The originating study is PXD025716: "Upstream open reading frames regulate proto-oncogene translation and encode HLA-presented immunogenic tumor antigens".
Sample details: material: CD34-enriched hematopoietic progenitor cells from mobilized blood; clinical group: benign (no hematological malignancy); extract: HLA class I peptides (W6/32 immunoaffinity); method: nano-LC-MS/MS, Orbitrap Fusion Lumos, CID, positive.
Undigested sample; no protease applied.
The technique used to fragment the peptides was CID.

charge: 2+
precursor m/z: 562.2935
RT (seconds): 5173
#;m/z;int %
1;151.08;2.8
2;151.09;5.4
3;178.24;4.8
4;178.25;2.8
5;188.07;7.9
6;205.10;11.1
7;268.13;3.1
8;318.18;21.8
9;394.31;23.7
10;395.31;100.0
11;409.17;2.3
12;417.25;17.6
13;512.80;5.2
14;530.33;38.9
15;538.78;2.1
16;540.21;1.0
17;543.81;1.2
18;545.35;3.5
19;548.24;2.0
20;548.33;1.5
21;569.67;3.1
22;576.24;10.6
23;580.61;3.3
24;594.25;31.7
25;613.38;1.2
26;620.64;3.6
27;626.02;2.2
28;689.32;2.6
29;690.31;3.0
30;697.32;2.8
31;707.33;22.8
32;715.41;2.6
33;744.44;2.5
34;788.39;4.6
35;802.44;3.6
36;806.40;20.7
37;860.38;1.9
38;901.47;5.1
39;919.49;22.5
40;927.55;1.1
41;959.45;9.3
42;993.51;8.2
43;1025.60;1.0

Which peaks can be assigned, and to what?
205.10 = y1+ +W; 318.18 = y2+ +L; 417.25 = y3+ +V; 530.33 = y4+ +I; 715.41 = y6+ +GQ; 802.44 = y7+ +S; 409.17 = b4+; 594.25 = b6+ +GQ; 707.33 = b7+ +I; 806.40 = b8+ +V; 919.49 = b9+ +L; 576.24 = b6-H2O+; 689.32 = b7-H2O+; 690.31 = b7-NH3+; 788.39 = b8-H2O+; 901.47 = b9-H2O+

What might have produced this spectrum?
GTYSGQIVLW
Confidence: 0.99

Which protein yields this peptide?
Cytoplasmic dynein 1 intermediate chain 2 (DYNC1I2, Q13409), residues 351 to 360 (other genes whose proteins hold it: 1).

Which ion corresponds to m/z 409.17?
Ion b4+ is the peak at m/z 409.17: the first 4 residues (GTYS), charge 1+.

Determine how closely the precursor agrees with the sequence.
The expected m/z is 562.2928, making the error +1.3 ppm.